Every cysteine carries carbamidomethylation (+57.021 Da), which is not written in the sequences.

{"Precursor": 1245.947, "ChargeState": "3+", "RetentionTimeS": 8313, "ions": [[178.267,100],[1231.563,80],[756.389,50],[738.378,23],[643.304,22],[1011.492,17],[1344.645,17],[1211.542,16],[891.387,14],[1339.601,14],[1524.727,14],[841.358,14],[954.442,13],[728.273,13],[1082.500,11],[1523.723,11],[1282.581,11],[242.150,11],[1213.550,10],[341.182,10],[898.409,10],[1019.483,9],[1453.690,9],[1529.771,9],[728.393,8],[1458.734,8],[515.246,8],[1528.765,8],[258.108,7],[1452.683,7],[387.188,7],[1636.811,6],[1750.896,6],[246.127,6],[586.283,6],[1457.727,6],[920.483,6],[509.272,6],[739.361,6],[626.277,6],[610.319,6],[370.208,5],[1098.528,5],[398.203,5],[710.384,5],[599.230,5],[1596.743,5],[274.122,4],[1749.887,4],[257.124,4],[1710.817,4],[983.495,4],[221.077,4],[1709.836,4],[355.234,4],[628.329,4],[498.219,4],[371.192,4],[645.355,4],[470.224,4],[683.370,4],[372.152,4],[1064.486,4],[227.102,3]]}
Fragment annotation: 221.077 is y2 +SD, 891.387 is y8, 1019.483 is y9 +K, 1231.563 is y11 +PD, 1344.645 is y12 +I, 1457.727 is y13 +L, 1528.765 is y14 +A, 242.150 is b2 +IQ, 370.208 is b3 +Q, 586.283 is b5 +DT, 643.304 is b6 +G, 756.389 is b7 +I, 1596.743 is b14, 1709.836 is b15 +L, 1213.550 is y11-H2O, 626.277 is b6-NH3, 738.378 is b7-H2O, 739.361 is b7-NH3, 728.393 is a7, 227.102 is internal-PE, 246.127 is internal-CI-CO, 257.124 is internal-QQ, 258.108 is internal-QE, 274.122 is internal-CI, 341.182 is internal-PDK, 355.234 is internal-LLQ, 371.192 is internal-QEL, 372.152 is internal-QQD, 387.188 is internal-DTGI, 398.203 is internal-PATQ, 509.272 is internal-PDKPA, 599.230 is internal-PEEDQ, 610.319 is internal-PDKPAT, 728.273 is internal-PEEDQE, 1458.734 is y13 13C, 1529.771 is y14 13C
Suggested sequence: IQQDTGIPEEDQELLQEAGLALIPDKPATQCISD (confidence 90%)
Formula: C159H259N41O60S
Cleavages seen: 14 of 33
Protein match: Inhibitor of nuclear factor kappa-B kinase subunit beta (IKBKB, O14920)
Location: 340-373
Species: Homo sapiens
Precursor neutral mass: 3734.819 Da
Order not fixed by the main ion series: I1-Q2, D4-T5, P8-L14, Q16-L20, P24-D25, P27-I32, S33-D34

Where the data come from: The sample is from Homo sapiens. Crosslinking mass spectrometry was used to map how the IKKbeta kinase docks to a peptide from the disordered C-terminal region of IkBalpha that carries a YDDX motif. Monomeric IKKbeta mixed with the IkB peptide was crosslinked with either EDC or BS3, in replicates. The sample: material: recombinant IKKbeta with IkBalpha peptide. The proteins were cleaved with trypsin. Instrument used: Orbitrap Fusion Lumos.